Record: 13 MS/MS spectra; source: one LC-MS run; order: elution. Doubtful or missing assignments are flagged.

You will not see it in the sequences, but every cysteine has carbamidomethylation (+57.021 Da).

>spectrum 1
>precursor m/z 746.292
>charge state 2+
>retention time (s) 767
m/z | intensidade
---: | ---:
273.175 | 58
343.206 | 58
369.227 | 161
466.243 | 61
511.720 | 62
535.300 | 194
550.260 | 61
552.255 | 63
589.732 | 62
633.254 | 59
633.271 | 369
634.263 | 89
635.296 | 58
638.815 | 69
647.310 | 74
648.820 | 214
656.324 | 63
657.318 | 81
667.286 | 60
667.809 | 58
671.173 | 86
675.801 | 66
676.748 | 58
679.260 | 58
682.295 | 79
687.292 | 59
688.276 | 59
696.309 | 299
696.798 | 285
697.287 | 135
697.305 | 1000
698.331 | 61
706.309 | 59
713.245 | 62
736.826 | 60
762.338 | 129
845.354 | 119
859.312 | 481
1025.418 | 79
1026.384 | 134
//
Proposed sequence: ARHDS[+79.9663]PDPS[+79.9663]PPR, 0.90
Fragment ions: {"369.227": "y3", "535.300": "y5-98", "633.271": "y5", "697.305": "precursor-98^2", "845.354": "y7", "859.312": "b7"}

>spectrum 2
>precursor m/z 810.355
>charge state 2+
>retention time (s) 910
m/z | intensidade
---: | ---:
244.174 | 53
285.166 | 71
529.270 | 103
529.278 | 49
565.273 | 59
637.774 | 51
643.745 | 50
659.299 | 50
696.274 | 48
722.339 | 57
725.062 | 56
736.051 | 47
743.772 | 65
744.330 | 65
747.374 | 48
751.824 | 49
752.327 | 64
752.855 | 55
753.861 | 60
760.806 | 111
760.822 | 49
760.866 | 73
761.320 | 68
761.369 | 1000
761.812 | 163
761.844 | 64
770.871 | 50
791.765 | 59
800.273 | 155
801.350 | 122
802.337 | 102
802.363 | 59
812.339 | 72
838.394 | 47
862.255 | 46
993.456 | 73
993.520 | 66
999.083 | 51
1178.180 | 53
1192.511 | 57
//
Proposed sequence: CAAPRPPSSS[+79.9663]PEQR, 0.50 or CAAPRPPS[+79.9663]SSPEQR, 0.05
Fragment ions (top candidate): {"285.166": "y2-18", "529.270": "y4", "659.299": "y11^2", "696.274": "y5", "761.369": "precursor-98^2", "801.350": "precursor-18^2", "993.456": "b10-98"}

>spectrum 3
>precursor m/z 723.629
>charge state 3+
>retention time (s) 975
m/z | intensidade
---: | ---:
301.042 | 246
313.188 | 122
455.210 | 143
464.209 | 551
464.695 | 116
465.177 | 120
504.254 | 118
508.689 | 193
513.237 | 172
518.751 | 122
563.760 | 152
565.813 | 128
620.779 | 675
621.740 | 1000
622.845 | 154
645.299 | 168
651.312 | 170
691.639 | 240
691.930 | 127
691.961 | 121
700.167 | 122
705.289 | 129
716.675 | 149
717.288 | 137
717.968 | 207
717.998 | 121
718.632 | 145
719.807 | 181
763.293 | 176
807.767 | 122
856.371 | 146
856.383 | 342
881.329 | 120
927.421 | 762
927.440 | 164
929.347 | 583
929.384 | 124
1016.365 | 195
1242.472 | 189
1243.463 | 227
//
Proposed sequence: SRSEPSPDAPESPSSCS[+79.9663]PSK, 0.40 or SRSEPSPDAPESPSSCSPS[+79.9663]K, 0.35 or SRSEPSPDAPESPSS[+79.9663]CSPSK, 0.10
Fragment ions (top candidate): {"313.188": "y3-18", "455.210": "b9-18^2", "464.209": "b9^2", "465.177": "y8^2", "508.689": "y9^2", "620.779": "b12^2", "621.740": "y11^2", "717.968": "precursor-17^3", "763.293": "y14^2", "856.383": "b8", "927.421": "b9", "929.347": "y8", "1016.365": "y9", "1242.472": "y11"}

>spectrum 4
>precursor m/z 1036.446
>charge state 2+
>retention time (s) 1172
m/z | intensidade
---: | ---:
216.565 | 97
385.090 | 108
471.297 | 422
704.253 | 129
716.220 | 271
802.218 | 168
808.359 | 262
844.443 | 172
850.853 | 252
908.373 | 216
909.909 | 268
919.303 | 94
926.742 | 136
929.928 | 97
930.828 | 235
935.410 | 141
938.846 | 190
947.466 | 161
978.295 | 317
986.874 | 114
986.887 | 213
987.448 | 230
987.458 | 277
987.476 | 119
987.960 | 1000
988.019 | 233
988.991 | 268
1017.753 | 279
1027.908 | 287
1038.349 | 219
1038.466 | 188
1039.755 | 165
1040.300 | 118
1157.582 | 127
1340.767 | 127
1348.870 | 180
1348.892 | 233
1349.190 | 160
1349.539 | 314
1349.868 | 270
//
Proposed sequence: S[+79.9663]RSSHS[+79.9663]LPSEASSQPQVK, 0.25 or S[+79.9663]RSS[+79.9663]HSLPSEASSQPQVK, 0.10 or SRSS[+79.9663]HS[+79.9663]LPSEASSQPQVK, 0.10 or SRS[+79.9663]SHS[+79.9663]LPSEASSQPQVK, 0.05
Fragment ions (top candidate): {"471.297": "y4", "704.253": "b6-98", "802.218": "b6", "844.443": "y8", "987.458": "precursor-98^2", "1157.582": "y11"}

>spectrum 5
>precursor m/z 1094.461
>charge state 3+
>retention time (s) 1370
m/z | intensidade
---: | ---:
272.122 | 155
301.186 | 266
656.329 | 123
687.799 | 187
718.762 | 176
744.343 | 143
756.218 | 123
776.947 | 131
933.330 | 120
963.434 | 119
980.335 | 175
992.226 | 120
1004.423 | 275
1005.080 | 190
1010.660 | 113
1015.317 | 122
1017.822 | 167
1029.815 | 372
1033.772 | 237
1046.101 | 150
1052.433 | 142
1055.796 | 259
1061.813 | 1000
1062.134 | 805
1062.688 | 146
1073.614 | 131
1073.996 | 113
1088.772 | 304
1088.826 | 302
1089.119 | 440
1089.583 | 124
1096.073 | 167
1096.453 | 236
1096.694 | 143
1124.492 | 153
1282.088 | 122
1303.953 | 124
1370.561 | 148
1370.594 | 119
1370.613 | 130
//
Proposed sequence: unidentified

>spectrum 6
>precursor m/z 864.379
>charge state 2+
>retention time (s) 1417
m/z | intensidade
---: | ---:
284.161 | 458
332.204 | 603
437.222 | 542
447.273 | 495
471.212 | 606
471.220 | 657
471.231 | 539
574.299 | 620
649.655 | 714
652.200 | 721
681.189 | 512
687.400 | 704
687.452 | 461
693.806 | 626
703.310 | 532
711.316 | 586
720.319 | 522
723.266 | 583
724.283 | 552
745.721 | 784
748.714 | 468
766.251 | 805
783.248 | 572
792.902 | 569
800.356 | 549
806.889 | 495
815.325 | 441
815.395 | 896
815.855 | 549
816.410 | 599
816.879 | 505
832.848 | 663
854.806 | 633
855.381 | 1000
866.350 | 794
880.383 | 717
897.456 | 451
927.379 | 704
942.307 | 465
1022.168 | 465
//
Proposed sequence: TKGDS[+79.9663]DEEVIQDGVR, 0.50 or T[+79.9663]KGDSDEEVIQDGVR, 0.05
Fragment ions (top candidate): {"471.220": "b5-98", "574.299": "y5", "815.395": "precursor-98^2", "855.381": "precursor-18^2", "942.307": "b8"}

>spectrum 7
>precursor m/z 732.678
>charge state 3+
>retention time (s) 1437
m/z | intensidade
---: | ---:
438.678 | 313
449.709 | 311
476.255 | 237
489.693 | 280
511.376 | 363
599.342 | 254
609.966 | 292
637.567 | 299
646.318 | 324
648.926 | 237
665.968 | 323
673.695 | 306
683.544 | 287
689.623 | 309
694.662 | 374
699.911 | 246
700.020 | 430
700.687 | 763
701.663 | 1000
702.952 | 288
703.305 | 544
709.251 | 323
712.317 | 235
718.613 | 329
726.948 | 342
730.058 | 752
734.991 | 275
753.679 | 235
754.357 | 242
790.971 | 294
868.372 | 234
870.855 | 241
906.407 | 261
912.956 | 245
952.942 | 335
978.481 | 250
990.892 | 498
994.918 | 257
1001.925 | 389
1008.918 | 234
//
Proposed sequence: AALEPKESRS[+79.9663]PQQS[+79.9663]AALPR, 0.55
Fragment ions: {"700.020": "precursor-98^3", "870.855": "b15^2", "906.407": "b16^2", "978.481": "y17-98^2"}

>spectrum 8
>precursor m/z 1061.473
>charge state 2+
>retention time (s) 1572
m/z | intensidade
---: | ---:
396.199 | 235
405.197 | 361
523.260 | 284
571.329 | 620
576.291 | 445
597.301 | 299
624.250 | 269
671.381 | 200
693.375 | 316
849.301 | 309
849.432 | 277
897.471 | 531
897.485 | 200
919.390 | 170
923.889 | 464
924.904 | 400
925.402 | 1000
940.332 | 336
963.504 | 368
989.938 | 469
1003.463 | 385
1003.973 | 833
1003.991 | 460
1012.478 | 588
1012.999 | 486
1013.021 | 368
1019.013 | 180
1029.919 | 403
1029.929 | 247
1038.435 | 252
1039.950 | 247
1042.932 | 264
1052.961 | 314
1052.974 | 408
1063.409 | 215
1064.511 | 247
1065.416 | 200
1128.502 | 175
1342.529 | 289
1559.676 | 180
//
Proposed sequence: ASAGHVAVSS[+79.9663]PT[+79.9663]PETGPLQR, 0.35 or ASAGHVAVS[+79.9663]SPT[+79.9663]PETGPLQR, 0.35 or ASAGHVAVS[+79.9663]S[+79.9663]PTPETGPLQR, 0.15
Fragment ions (top candidate): {"523.260": "b6", "576.291": "b7-18", "671.381": "y6", "693.375": "b8", "849.432": "b10-98", "897.485": "y8", "1012.478": "precursor-98^2", "1052.961": "precursor-17^2", "1342.529": "y11"}

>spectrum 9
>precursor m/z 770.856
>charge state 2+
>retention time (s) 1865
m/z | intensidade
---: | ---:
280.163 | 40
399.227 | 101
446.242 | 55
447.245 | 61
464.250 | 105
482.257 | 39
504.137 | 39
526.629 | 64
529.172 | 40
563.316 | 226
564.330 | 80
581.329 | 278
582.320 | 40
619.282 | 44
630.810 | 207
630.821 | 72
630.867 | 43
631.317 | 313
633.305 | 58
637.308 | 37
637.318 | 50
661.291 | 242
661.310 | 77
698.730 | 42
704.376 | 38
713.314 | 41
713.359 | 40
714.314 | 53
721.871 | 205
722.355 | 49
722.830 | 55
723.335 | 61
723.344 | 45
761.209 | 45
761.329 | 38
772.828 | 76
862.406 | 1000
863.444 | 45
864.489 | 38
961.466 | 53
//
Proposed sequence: S[+79.9663]LPTTVPESPNYR, 0.85
Fragment ions: {"280.163": "b3-98", "399.227": "internal-PTTV", "482.257": "b5-98", "581.329": "b6-98", "619.282": "y5-17", "630.810": "y11^2", "631.317": "y11^2 isotope", "661.291": "b6-18", "721.871": "precursor-98^2", "862.406": "y7", "961.466": "y8"}

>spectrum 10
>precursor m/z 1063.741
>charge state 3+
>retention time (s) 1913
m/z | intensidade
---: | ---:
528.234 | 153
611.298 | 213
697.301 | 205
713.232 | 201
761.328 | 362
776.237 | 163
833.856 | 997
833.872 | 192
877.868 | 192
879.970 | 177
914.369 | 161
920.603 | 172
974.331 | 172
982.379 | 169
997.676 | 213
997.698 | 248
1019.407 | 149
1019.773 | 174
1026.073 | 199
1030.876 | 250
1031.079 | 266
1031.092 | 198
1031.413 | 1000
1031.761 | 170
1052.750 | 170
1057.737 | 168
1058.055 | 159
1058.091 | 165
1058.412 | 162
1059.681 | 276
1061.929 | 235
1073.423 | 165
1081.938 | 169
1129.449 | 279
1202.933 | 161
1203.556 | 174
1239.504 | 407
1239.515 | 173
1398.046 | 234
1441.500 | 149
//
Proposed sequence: S[+79.9663]IDTESQGSSHFS[+79.9663]PPDDIGSAESNCNYK, 0.20 or SIDTESQGS[+79.9663]SHFS[+79.9663]PPDDIGSAESNCNYK, 0.15 or SIDTESQGSS[+79.9663]HFS[+79.9663]PPDDIGSAESNCNYK, 0.10 or SIDTES[+79.9663]QGSSHFS[+79.9663]PPDDIGSAESNCNYK, 0.10
Fragment ions (top candidate): {"528.234": "b5-98", "713.232": "b6", "833.856": "y15^2", "914.369": "y7", "974.331": "b17^2", "982.379": "y17-17^2", "1030.876": "b18^2", "1031.079": "precursor-98^3", "1057.737": "precursor-18^3", "1058.055": "precursor-17^3", "1129.449": "y10", "1202.933": "b22^2"}

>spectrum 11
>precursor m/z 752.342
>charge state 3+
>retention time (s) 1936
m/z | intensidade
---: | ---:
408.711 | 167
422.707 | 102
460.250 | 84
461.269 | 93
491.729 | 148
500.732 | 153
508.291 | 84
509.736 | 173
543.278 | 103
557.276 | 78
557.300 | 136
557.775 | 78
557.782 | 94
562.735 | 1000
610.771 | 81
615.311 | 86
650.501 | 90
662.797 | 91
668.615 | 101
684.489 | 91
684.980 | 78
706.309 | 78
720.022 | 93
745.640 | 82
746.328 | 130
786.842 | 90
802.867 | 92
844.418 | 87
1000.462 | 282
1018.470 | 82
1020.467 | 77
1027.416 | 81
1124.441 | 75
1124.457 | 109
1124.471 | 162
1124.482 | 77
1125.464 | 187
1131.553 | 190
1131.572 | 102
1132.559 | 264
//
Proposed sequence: RAQT[+79.9663]PPISSLPTS[+79.9663]PSDEVGR, 0.55 or RAQT[+79.9663]PPISSLPTSPS[+79.9663]DEVGR, 0.30
Fragment ions (top candidate): {"422.707": "b7^2", "460.250": "y4", "500.732": "b9-18^2", "509.736": "b9^2", "557.775": "b10-17^2", "562.735": "y10^2", "610.771": "y11-17^2", "662.797": "y12^2", "706.309": "y13^2", "746.328": "precursor-18^3", "802.867": "y15-17^2", "844.418": "b7", "1000.462": "b9-18", "1018.470": "b9", "1027.416": "y9", "1124.457": "y10", "1131.553": "b10", "1132.559": "b10 isotope"}

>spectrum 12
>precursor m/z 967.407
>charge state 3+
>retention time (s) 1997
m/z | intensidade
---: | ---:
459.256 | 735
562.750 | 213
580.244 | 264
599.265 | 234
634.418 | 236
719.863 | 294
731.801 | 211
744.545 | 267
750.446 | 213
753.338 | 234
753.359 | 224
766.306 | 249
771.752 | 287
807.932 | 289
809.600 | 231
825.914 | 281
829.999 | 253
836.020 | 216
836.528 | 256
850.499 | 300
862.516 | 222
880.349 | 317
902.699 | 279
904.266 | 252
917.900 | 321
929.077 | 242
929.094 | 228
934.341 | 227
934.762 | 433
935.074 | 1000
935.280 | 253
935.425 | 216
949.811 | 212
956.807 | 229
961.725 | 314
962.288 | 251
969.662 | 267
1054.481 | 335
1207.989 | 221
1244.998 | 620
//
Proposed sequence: SHSESASPSALSSS[+79.9663]PNNLS[+79.9663]PTGWSQPK, 0.25 or SHSESASPSALS[+79.9663]SSPNNLS[+79.9663]PTGWSQPK, 0.05 or SHSESASPSALSS[+79.9663]SPNNLS[+79.9663]PTGWSQPK, 0.05 or SHSESASPSALSSSPNNLS[+79.9663]PT[+79.9663]GWSQPK, 0.05
Fragment ions (top candidate): {"459.256": "y4", "753.338": "y13^2", "880.349": "y15^2", "934.762": "precursor-98^3", "961.725": "precursor-17^3", "1054.481": "b11"}

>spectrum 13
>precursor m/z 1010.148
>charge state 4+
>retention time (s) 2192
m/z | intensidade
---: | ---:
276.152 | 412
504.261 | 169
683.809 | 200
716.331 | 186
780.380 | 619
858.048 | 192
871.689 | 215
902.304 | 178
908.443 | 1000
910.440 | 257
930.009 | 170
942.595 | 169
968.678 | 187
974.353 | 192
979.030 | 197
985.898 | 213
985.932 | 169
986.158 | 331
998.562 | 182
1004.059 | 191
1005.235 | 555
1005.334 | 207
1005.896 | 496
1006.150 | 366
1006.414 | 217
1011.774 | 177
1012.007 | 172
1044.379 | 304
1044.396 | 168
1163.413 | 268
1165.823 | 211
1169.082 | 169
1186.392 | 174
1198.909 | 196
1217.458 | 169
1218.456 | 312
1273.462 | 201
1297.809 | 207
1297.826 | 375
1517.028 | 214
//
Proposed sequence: RSDVQEES[+79.9663]EGSDTDDNKDS[+79.9663]AAFEDNEVQDEFLEK, 0.20 or RSDVQEESEGS[+79.9663]DTDDNKDS[+79.9663]AAFEDNEVQDEFLEK, 0.15 or RS[+79.9663]DVQEESEGSDTDDNKDS[+79.9663]AAFEDNEVQDEFLEK, 0.10 or RSDVQEES[+79.9663]EGS[+79.9663]DTDDNKDSAAFEDNEVQDEFLEK, 0.10
Fragment ions (top candidate): {"276.152": "y2", "504.261": "y8^2", "780.380": "y6", "908.443": "y7", "930.009": "b24^3", "1005.896": "precursor-17^4", "1006.150": "precursor-17^4 isotope", "1044.379": "b18^2", "1163.413": "b20^2", "1198.909": "b21^2", "1297.826": "b33^3"}

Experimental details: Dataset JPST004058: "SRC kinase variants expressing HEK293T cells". The analysed material came from Homo sapiens. Sample conditions: strain: HEK293T; material: cell lysate; extract: TiO2 phosphopeptide enrichment; genotype: GFP only (control). The proteins underwent trypsin digestion.